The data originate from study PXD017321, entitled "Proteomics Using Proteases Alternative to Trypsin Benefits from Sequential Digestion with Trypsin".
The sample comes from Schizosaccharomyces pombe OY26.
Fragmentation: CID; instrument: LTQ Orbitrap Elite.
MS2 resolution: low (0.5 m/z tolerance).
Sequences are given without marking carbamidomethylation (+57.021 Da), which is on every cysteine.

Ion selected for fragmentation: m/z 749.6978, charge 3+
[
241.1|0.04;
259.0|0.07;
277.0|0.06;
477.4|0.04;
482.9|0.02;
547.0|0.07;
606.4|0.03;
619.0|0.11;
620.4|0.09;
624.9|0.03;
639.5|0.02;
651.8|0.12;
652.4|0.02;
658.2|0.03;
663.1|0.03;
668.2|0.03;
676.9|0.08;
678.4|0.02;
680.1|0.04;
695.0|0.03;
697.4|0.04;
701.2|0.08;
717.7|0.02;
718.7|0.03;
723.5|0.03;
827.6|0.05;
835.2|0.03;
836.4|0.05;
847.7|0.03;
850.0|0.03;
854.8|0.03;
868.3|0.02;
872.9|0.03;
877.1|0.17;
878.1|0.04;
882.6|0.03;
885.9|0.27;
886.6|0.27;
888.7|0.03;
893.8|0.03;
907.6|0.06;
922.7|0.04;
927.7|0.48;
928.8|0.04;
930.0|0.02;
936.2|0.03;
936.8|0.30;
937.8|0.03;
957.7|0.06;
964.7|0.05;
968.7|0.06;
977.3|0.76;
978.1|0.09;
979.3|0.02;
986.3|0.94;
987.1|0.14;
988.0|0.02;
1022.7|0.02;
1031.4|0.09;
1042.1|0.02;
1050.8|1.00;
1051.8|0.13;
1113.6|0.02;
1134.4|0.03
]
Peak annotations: 277.0 (y2), 620.4 (y17³⁺), 651.8 (b19-H2O³⁺), 701.2 (b20³⁺), 836.4 (b16²⁺), 877.1 (b17-H2O²⁺), 885.9 (b17²⁺), 927.7 (b18-H2O²⁺), 936.8 (b18²⁺), 977.3 (b19-H2O²⁺), 986.3 (b19²⁺), 1031.4 (y19²⁺), 1050.8 (b20²⁺), 1113.6 (y10)
Likeliest peptide: DASDIPHADVIPHTTTVTVEE
Confidence: 99%
Formula: C96H151N25O37 | Precursor error: +0.6 ppm | Intensity explained: 66% | Bond coverage: 8 of 20 | Species: Schizosaccharomyces pombe | Order not shown by the fragments: D1-A2, S3-D4, I5-I11, P12-T16